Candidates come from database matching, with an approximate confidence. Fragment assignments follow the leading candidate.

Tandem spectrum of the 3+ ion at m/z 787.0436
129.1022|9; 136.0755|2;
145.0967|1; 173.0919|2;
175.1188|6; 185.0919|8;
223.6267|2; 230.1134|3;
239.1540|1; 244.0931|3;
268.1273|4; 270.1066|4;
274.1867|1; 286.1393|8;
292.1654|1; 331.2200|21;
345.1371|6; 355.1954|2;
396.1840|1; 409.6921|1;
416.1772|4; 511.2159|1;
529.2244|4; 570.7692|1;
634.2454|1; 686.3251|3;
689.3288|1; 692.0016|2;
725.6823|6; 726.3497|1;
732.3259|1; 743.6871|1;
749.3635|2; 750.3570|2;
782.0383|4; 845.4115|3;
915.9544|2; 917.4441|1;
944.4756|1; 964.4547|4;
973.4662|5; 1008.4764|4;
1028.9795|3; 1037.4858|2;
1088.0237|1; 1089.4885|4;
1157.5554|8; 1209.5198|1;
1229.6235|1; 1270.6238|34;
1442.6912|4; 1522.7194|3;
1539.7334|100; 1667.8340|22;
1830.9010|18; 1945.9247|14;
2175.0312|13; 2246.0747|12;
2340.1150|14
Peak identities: [(136.0755, "immonium Y"), (145.0967, "int. AT-CO"), (173.0919, "int. AT"), (175.1188, "y1+"), (185.0919, "b2+"), (223.6267, "y3++"), (230.1134, "int. TQ"), (244.0931, "int. QD"), (268.1273, "b3-H2O+"), (270.1066, "int. PGD"), (286.1393, "b3+"), (292.1654, "int. YK"), (331.2200, "y2+"), (396.1840, "b4-H2O+"), (409.6921, "y6++"), (416.1772, "int. ATQD"), (511.2159, "b5-H2O+"), (529.2244, "b5+"), (570.7692, "y9-NH3++"), (689.3288, "y5+"), (692.0016, "y17+++"), (725.6823, "y18+++"), (749.3635, "y19+++"), (915.9544, "y15++"), (917.4441, "b8+"), (964.4547, "y16-H2O++"), (973.4662, "y16++"), (1028.9795, "y17-NH3++"), (1037.4858, "y17++"), (1088.0237, "y18++"), (1089.4885, "b10+"), (1157.5554, "y9+"), (1270.6238, "y10+"), (1442.6912, "y12+"), (1522.7194, "y13-NH3+"), (1539.7334, "y13+"), (1667.8340, "y14+"), (1830.9010, "y15+"), (1945.9247, "y16+"), (2175.0312, "y18+"), (2246.0747, "y19+")]
Putative peptide: [Acetyl]-AATQDYKPGDIPLEEQDDRR
ID confidence: 99%
PTMs: acetylation on the N-terminus | Molecular formula: C99H155N29O38 | Error: +0.1 ppm | Intensity explained: 86% | Cleavages seen: 15 of 19 | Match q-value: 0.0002 | Protein: Protein I'm not dead yet (Dmel\CG7309, Q7KTF1) | Protein's organism: Drosophila melanogaster | Neutral mass: 2358.109 Da | Residues whose order the peaks leave open: G9-D10, P12-E14, Q16-D17

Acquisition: Species: Drosophila melanogaster. Sperm in LDS buffer with reducing agent, 1D SDS-PAGE, in-gel trypsin digestion; nano C18 EASY-spray column, 120 min acetonitrile gradient; Q Exactive, data-dependent Top 20 MS/MS. Digest: trypsin. The experiment used Q Exactive as its mass spectrometer.